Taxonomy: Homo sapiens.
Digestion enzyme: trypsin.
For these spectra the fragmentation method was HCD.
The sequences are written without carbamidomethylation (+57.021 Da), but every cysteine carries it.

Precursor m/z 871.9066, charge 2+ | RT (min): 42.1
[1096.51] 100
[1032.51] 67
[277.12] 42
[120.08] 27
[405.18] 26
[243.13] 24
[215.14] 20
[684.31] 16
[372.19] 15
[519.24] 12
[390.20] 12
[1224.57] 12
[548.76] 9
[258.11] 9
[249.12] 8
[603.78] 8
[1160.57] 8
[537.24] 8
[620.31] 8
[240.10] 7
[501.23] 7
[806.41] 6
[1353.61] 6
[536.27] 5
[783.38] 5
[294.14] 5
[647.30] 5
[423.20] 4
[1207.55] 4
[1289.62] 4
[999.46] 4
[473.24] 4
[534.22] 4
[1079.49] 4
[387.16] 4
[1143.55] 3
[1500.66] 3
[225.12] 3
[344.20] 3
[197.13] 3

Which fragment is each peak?
120.08 → Imm-F
215.14 → a2
225.12 → b2-H2O
240.10 → int EQ-H2O
243.13 → b2
249.12 → int FE-CO
258.11 → int EQ
277.12 → int FE
372.19 → b3-H2O
387.16 → int FEQ-H2O
390.20 → b3
405.18 → int FEQ
423.20 → y3
501.23 → b4-H2O
519.24 → b4
537.24 → y4
548.76 → y9++
603.78 → y10-H2O++
620.31 → y5-CH4SO
647.30 → b5
684.31 → y5
783.38 → y6
806.41 → y7-CH4SO
999.46 → y8
1032.51 → y9-CH4SO
1079.49 → y9-NH3
1096.51 → y9
1160.57 → y10-CH4SO
1207.55 → y10-NH3
1224.57 → y10
1289.62 → y11-CH4SO
1353.61 → y11
1500.66 → y12

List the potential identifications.
EIFEQPESVFNTM(ox)R
Certainty: almost certain, 99%
Not ruled out: none found

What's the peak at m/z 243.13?
m/z 243.13 = b2; the first 2 residues (EI), charge 1+.

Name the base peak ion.
The peak at m/z 1096.51 belongs to y9, i.e. the last 9 residues (PESVFNTMR), charge 1+.

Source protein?
Glutamine--fructose-6-phosphate aminotransferase [isomerizing] 2 (GFPT2, O94808), residues 329 to 342.

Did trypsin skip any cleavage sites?
The peptide contains none.